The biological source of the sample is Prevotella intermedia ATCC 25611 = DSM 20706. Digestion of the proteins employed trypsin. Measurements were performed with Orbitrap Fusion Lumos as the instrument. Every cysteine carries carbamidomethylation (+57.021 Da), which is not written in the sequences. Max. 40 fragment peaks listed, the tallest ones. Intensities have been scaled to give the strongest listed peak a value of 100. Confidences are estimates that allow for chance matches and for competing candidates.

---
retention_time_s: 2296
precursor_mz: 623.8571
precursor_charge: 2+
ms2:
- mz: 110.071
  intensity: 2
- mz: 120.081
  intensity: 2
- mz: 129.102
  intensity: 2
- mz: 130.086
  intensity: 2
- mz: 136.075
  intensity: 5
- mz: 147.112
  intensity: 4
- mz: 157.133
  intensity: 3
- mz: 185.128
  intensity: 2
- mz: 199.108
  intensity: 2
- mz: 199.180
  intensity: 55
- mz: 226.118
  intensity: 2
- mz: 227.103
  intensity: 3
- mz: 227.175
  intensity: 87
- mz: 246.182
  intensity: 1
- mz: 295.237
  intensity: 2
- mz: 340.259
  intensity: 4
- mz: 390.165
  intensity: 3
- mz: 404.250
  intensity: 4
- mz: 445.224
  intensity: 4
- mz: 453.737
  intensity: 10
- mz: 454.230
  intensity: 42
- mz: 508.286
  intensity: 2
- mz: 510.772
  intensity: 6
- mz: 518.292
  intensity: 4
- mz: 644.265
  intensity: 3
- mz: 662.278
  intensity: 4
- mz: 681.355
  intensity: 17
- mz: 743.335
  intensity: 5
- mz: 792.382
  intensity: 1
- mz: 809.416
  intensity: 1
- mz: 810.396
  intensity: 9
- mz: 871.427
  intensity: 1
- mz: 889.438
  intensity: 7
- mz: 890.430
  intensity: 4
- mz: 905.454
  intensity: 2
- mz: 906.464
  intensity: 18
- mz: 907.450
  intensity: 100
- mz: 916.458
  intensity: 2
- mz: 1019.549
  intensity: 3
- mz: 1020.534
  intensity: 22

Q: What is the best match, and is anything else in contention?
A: IIIPQ[+0.9840]YNGTVK [very strong, 98%]

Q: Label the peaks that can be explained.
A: 129.102 [y1-18]; 130.086 [y1-17]; 136.075 [Y immonium]; 147.112 [y1]; 199.108 [PQ[+0.9840]-28 internal]; 199.180 [a2]; 227.103 [PQ[+0.9840] internal]; 227.175 [b2]; 246.182 [y2]; 340.259 [b3]; 390.165 [PQ[+0.9840]Y internal]; 404.250 [y4]; 445.224 [y8-18^2]; 454.230 [y8^2]; 510.772 [y9^2]; 518.292 [y5]; 662.278 [PQ[+0.9840]YNGT internal]; 681.355 [y6]; 792.382 [y7-18]; 810.396 [y7]; 889.438 [y8-18]; 890.430 [y8-17]; 907.450 [y8]; 1020.534 [y9]

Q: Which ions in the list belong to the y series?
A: y1, y2, y4, y5, y6, y7, y8 and y9.

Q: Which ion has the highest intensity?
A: The annotation at m/z 907.450 is y8, which stands for the last 8 residues (PQYNGTVK), charge 1+.

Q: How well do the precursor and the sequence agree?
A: A theoretical m/z of 623.8557 puts the error at +2.2 ppm.